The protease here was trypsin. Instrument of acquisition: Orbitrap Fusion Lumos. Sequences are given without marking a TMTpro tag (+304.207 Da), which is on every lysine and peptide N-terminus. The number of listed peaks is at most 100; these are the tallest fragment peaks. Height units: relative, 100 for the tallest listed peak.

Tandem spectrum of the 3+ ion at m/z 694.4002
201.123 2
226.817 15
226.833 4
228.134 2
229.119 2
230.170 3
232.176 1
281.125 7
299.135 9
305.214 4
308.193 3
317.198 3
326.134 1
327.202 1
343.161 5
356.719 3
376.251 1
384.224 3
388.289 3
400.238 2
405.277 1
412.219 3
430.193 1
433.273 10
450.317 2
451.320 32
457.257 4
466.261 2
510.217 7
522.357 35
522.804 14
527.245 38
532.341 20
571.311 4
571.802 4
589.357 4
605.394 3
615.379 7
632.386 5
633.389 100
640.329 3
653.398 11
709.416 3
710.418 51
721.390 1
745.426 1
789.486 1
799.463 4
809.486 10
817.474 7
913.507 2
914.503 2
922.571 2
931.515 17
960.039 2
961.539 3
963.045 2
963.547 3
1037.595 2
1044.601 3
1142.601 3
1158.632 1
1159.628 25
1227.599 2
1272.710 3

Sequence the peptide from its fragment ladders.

The uncharged mass of the precursor at m/z 694.4002 (3+) is 2080.179 Da.

y series, read from the C-terminus, starting from water plus a proton (19.018):
y1 451.320: +432.302 = K(+304.21)
y2 522.357: +71.037 = A
y3 653.398: +131.041 = M
y4 710.418: +57.020 = G
y5 809.486: +99.068 = V
y6 922.571: +113.085 = L/I
y7 1037.595: +115.024 = D
How far from the last y ion to MH+? 1043.59 = a gap of unknown composition

From the N-terminus, the b series, with one proton (1.007) as its origin:
b1 433.273: +432.266 = Q with the terminal +304.21
b2 532.341: +99.068 = V
b3 633.389: +101.048 = T
b5 817.474: +184.085 = maybe P + S; order not shown
b6 931.515: +114.041 = N
b7 1044.601: +113.086 = L/I
b8 1159.628: +115.027 = D
b9 1272.710: +113.082 = L/I

From these steps alone: QVT[184.085 Da]NLDLVGMAK. Leu and Ile weigh the same, so both are written L.

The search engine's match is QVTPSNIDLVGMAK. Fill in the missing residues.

184.085: PS, 184.085 by calculation
The peptide's calculated mass is 2080.185 Da.

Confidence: high, 99%
Annotation: y_1 +K = 451.320; y_2 +A = 522.357; y_3 +M = 653.398; y_3^2 = 327.202; y_4 +G = 710.418; y_5 +V = 809.486; y_6 +L = 922.571; y_7 +D = 1037.595; b_1 +Q = 433.273; b_2 +V = 532.341; b_3 +T = 633.389; b_5 +PS = 817.474; b_6 +N = 931.515; b_7 +I = 1044.601; b_8 +D = 1159.628; b_9 +L = 1272.710; b_3-H2O = 615.379; b_5-H2O = 799.463; b_6-H2O = 913.507; b_8-NH3 = 1142.601; a_1 = 405.277; a_3 = 605.394; internal VT = 201.123; internal NI = 228.134; internal ID = 229.119; internal PSN-H2O = 281.125; internal PSN = 299.135; internal NID = 343.161; internal PSNI = 412.219; internal SNID = 430.193; internal PSNID = 527.245; internal PSNIDL = 640.329; tag ion = 305.214; b_6-H2O+i = 914.503